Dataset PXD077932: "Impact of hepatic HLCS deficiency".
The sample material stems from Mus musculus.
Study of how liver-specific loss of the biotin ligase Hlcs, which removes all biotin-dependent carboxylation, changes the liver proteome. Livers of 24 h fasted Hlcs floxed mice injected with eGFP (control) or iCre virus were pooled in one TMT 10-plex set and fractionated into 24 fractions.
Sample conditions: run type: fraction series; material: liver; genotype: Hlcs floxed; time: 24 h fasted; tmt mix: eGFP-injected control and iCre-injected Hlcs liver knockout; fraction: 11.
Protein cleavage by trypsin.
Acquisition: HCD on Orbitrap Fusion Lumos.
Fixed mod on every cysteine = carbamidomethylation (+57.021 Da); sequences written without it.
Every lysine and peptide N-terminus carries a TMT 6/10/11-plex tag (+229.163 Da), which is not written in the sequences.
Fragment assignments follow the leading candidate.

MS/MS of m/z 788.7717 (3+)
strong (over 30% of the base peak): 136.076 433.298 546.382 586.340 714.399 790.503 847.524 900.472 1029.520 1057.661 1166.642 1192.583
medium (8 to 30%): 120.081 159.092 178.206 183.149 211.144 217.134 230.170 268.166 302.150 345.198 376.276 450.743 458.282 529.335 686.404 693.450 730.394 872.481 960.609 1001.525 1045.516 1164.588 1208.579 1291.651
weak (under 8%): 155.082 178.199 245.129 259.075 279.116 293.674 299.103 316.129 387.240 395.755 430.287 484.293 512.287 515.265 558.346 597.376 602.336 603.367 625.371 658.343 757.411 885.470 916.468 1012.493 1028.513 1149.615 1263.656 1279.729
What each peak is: 120.081 is immonium F, 136.076 is immonium Y, 155.082 is int GP, 159.092 is immonium W, 217.134 is int PF-CO, 230.170 is cleaved tag, 245.129 is int PF, 268.166 is int LGP, 302.150 is int GPF, 316.129 is int WE, 345.198 is b1, 376.276 is y1, 387.240 is y5-NH3++, 395.755 is y5++, 430.287 is a2, 433.298 is y2, 458.282 is b2, 546.382 is y3, 558.346 is a3, 586.340 is b3, 686.404 is a4, 693.450 is y4, 714.399 is b4, 790.503 is y5, 847.524 is y6, 872.481 is a5, 900.472 is b5, 960.609 is y7, 1001.525 is a6, 1012.493 is b6-NH3, 1029.520 is b6, 1164.588 is a7, 1192.583 is b7, 1263.656 is a8, 1291.651 is b8
Candidate peptides:
  DIQQWEYVP[+15.9949]LGPFLGK, probability 0.40